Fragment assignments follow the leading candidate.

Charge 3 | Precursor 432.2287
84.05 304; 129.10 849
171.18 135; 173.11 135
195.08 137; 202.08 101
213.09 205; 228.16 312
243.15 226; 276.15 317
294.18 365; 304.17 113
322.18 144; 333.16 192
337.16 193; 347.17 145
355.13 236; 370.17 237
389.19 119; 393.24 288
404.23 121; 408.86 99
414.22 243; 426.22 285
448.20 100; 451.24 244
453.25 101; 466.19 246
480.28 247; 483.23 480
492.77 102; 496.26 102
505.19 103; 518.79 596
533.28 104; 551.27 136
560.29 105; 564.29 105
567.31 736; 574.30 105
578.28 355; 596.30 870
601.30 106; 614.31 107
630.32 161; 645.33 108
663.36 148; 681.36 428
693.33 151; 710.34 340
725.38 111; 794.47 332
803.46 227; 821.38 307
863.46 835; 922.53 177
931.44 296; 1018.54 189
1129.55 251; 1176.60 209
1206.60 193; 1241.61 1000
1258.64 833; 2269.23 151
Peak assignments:
294.18	y2+
393.24	y3+
480.28	y4+
567.31	y5+
681.36	y6+
922.53	y8+
518.79	y9++
614.31	b5+
1129.55	b10+
663.36	y6-H2O+
453.25	y8-NH3++
1018.54	y9-H2O+
574.30	y10-H2O++
355.13	b3-H2O+
483.23	b4-H2O+
596.30	b5-H2O+
710.34	b6-H2O+
426.22	p-H2O+++
Best hit: EENKINSSVKF (99%)
Mods: none; Elemental formula: C56H91N15O20; Intensity explained: 35%; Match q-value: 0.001; Source protein: RalBP1-associated Eps domain-containing protein 1 (REPS1, Q96D71); Position in protein: 493-503; Observed mass: 1293.664 Da; Order not shown by the fragments: K4-I5

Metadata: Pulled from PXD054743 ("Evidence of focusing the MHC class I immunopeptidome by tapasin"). organism=Homo sapiens. The study asks whether the peptide-editing chaperone tapasin focuses the MHC class I peptide repertoire toward high-affinity ligands. MHC class I peptides were eluted from 721.220 cells engineered to express tapasin and one of three closely related allomorphs: HLA-B*44:02 (tapasin dependent), HLA-B*44:05 (tapasin independent) or HLA-B*44:05 W147A (tapasin dependent). The peptides of each line were fractionated into pools and analysed by mass spectrometry. The sample: strain: LCL 721.220; material: B-lymphoblast cell line; genotype: HLA-B*44:05 W147A mutant with tapasin; extract: MHC class I immunoaffinity purified peptides, acid eluted; fraction: 3. The experiment did not involve protease digestion of the sample. MS used: TripleTOF 5600.